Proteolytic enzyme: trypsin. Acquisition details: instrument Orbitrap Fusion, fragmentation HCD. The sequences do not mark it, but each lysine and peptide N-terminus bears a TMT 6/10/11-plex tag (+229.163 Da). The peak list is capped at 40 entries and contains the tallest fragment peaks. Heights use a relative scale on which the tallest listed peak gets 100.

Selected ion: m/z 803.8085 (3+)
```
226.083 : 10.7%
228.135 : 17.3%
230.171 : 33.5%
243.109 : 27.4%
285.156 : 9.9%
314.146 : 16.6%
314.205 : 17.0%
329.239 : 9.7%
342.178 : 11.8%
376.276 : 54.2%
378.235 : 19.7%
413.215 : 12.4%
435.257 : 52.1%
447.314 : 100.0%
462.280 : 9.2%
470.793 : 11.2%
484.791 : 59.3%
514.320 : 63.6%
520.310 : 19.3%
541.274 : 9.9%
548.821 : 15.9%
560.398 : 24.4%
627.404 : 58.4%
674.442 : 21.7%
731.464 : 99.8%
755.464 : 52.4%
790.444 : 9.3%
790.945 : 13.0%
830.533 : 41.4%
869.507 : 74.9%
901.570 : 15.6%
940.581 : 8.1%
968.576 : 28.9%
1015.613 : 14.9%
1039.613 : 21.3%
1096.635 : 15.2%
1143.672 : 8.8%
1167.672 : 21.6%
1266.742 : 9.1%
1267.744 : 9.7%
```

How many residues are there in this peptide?
It contains 21 residues.

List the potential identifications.
VGGALQNVAGAVQNAVGNIAK [0.99]

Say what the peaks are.
y1 = 376.276 | y2 = 447.314 | y3 = 560.398 | y4 = 674.442 | y5 = 731.464 | y6 = 830.533 | y7 = 901.570 | y8 = 1015.613 | y9 = 1143.672 | b1 = 329.239 | b4 = 514.320 | b5 = 627.404 | b6 = 755.464 | b7 = 869.507 | b8 = 968.576 | b9 = 1039.613 | b10 = 1096.635 | b11 = 1167.672 | b12 = 1266.742 | a8 = 940.581 | internal-VQ = 228.135 | internal-QN = 243.109 | internal-NVA = 285.156 | internal-QNA = 314.146 | internal-QNV = 342.178 | internal-QNVA = 413.215 | cleaved tag = 230.171 | b12 iso1 = 1267.744

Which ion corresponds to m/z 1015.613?
m/z 1015.613 represents y8, namely the last 8 residues (NAVGNIAK), charge 1+.

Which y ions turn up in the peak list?
y1, y2, y3, y4, y5, y6, y7, y8 and y9.